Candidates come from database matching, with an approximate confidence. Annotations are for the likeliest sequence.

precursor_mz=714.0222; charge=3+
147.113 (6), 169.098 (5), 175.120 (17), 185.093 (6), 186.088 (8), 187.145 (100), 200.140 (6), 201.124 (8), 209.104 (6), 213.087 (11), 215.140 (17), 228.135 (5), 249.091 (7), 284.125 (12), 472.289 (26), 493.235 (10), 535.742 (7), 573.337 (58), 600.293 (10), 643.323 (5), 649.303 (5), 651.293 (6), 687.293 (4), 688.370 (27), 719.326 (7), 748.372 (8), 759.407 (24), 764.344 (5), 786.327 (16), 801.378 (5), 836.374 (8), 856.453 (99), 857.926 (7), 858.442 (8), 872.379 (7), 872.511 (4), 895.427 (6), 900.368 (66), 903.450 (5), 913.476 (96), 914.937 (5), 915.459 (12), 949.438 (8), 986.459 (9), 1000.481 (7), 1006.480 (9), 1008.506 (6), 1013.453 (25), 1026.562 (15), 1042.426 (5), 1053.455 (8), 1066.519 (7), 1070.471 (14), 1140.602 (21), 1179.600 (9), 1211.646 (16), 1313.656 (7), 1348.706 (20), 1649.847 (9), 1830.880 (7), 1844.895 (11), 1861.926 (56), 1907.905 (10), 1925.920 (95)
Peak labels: {"175.120": "y1 +R", "472.289": "y4 +PVT", "573.337": "y5 +T", "688.370": "y6 +D", "759.407": "y7 +A", "856.453": "y8 +P", "913.476": "y9 +G", "1026.562": "y10 +I", "1140.602": "y11 +N", "1211.646": "y12 +A", "1348.706": "y13 +H", "748.372": "y14 2+ +M(+15.99)", "914.937": "y17 2+ +DAF", "1925.920": "y18 +P", "215.140": "b2 +TL", "228.135": "y4-NH3 2+", "1649.847": "y16-CH4SO", "1861.926": "y18-CH4SO", "1907.905": "y18-H2O", "187.145": "a2", "169.098": "int PA", "185.093": "int PD-CO", "186.088": "int AN", "201.124": "int VT", "209.104": "int HA", "213.087": "int PD", "284.125": "int PDA"}
Top candidate: TLPDAFM(+15.99)HANIGPADTPVTR
Reliability: 99%
Matched intensity: 69% | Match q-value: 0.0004 | Observed mass: 2139.045 Da | Residues the ladder does not order: T1-L2, D4-F6, P17-T19

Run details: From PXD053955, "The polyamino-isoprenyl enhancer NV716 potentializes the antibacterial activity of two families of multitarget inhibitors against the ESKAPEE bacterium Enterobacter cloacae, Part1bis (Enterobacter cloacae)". Sampled organism(s): Enterobacter cloacae. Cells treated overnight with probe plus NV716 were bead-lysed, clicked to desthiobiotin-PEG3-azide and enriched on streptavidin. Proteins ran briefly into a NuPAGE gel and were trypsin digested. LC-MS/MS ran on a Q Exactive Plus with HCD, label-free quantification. Protein digestion was performed with trypsin. For these measurements the instrument was Q Exactive Plus. Fragment peaks have been charge-reduced to 1+ wherever their charge could be determined.